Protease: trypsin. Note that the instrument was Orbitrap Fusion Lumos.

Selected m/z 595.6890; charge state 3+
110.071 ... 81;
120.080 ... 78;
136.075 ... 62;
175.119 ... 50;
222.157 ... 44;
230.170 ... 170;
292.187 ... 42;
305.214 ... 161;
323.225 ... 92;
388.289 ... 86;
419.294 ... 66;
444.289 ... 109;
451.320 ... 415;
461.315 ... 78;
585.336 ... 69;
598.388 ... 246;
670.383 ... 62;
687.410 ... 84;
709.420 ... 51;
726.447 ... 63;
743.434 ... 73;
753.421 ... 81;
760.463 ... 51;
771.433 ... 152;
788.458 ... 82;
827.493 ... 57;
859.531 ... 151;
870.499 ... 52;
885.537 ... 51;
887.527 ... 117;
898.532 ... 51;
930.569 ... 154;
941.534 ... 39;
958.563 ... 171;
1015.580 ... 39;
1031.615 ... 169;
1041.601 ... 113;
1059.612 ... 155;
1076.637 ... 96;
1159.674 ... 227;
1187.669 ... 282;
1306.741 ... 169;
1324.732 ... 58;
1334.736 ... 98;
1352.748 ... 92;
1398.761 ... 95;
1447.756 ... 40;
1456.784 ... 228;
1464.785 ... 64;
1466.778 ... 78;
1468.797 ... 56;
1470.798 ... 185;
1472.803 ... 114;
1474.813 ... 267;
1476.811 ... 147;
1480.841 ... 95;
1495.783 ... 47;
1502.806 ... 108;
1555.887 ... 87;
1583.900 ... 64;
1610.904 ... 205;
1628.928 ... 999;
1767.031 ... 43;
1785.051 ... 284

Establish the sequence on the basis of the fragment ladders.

The precursor ion (m/z 595.6890, charge 3+) has a neutral mass of 1784.045 Da.

We read the y series from the C-terminus, starting from water plus a proton (19.018):
y1 451.320: +432.302 = K(+304.21)
y2 598.388: +147.068 = F
y3 726.447: +128.059 = Q
y4 827.493: +101.046 = T
y5 898.532: +71.039 = A
y(n) 1324.732: +426.200 = residues left unassigned
The gap from the last y ion to the whole peptide (MH+) is 460.32, which corresponds to R with the terminal +304.21

b fragments, read from the N-terminus, starting with one proton (1.007):
b1 461.315: +460.308 = R with the terminal +304.21
b3 687.410: +226.095 = a gap that may be E + P (this step gives no order)
b4 788.458: +101.048 = T
b5 887.527: +99.069 = V
b6 958.563: +71.036 = A
b7 1059.612: +101.049 = T
b8 1187.669: +128.057 = Q
b9 1334.736: +147.067 = F
Subtract the last b ion from the whole peptide (MH+, less water): 432.31 = K(+304.21)

So far the sequence reads [TMTpro]-R<226.095>TVATQFK[TMTpro], with masses in place of the unread parts.

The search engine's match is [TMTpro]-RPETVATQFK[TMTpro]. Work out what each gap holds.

- PE: calculated 226.095, observed 226.095
Calculated mass 1784.044 Da; observed 1784.045 Da.

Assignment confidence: 99%
What each peak is: {"y1+ +K[TMTpro]": 451.320, "y2+ +F": 598.388, "y3+ +Q": 726.447, "y4+ +T": 827.493, "y5+ +A": 898.532, "y9+": 1324.732, "b1+ +[TMTpro]-R": 461.315, "b3+ +PE": 687.410, "b4+ +T": 788.458, "b5+ +V": 887.527, "b6+ +A": 958.563, "b7+ +T": 1059.612, "b8+ +Q": 1187.669, "b9+ +F": 1334.736, "y3-NH3+": 709.420, "y9-H2O+": 1306.741, "b3-NH3+": 670.383, "b4-NH3+": 771.433, "b5-NH3+": 870.499, "b6-NH3+": 941.534, "b7-H2O+": 1041.601, "b8-H2O++": 585.336, "a4+": 760.463, "a5+": 859.531, "a6+": 930.569, "a7+": 1031.615, "a8+": 1159.674, "precursor+": 1785.051, "imm(F)": 120.080, "cleaved tag": 305.214}